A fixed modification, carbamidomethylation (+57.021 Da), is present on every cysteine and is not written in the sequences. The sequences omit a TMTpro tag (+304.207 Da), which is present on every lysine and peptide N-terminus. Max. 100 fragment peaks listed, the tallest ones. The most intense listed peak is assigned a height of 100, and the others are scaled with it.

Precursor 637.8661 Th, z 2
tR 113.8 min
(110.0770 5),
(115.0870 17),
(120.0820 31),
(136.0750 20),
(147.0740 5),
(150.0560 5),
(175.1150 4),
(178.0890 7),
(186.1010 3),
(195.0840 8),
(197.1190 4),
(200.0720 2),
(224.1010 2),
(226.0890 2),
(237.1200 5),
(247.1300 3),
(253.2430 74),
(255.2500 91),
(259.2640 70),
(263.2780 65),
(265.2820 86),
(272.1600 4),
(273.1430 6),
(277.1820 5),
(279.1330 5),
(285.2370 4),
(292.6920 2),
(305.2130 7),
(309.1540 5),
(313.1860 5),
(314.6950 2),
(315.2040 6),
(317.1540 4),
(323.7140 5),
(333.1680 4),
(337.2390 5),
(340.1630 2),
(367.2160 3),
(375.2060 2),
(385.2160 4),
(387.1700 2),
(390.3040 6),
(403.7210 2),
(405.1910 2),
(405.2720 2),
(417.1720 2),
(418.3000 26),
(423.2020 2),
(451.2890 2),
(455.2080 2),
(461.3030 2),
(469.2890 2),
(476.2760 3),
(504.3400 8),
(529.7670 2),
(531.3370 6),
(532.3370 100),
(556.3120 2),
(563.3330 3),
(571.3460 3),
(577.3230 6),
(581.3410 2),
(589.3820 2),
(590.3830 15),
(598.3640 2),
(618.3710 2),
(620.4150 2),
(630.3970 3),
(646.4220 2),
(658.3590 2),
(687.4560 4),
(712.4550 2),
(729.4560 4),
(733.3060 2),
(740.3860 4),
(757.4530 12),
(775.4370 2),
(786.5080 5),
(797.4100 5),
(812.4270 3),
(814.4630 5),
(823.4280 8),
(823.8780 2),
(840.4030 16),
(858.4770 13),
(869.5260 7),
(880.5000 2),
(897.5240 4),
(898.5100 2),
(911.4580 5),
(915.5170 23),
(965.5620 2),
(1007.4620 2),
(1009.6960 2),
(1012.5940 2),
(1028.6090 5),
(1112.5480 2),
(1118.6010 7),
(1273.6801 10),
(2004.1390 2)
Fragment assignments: y2 = 247.13 | b1 = 418.30 | b2 = 532.34 | b4 = 757.45 | b6 = 915.52 | b7 = 1028.61 | y8-17 = 840.40 | b6-18 = 897.52 | b6-17 = 898.51 | a1 = 390.30 | a2 = 504.34 | a4 = 729.46 | internal TGL = 272.16 | internal NPQ = 340.16 | cleaved tag = 305.21
Likeliest peptide: LNPQTGLID, fairly high
Modified residues: only the fixed ones
Chemical formula: C50[13C]7H96N12[15N]2O18
Calculated monoisotopic mass: 1273.7203 Da
Error: -2.0 ppm
Bond coverage: 5 of 8
Cleavage: one end was not made by the enzyme
Stretches of unproven order: P3-Q4, T5-G6, I8-D9

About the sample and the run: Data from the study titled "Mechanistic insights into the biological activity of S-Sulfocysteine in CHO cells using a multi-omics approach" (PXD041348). Material from Cricetulus griseus was analysed. Conditions of this sample: run type: fraction series; strain: CHO-K1 GS; material: cells; extract: tryptic peptides, high pH reversed-phase fraction; fraction: fraction 2. Protease: trypsin. Source instrument: timsTOF Pro.